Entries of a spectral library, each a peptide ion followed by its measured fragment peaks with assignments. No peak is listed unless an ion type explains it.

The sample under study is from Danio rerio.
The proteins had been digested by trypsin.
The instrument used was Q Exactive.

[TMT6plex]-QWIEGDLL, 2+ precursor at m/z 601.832
102.056 6 imm(E)
132.102 11 y1
159.092 5 imm(W)
173.056 3 int(GD)
230.170 26 cleaved tag
245.186 7 y2
284.088 8 int(EGD-H2O)
302.099 4 int(EGD)
330.234 23 a1
358.229 89 b1
516.314 26 a2
544.309 100 b2
629.398 12 a3
657.392 38 b3
758.440 3 a4
786.435 14 b4
843.457 7 b5
940.469 3 b6-H2O
941.458 4 b6-NH3
958.483 48 b6
Confidence in the match: 99%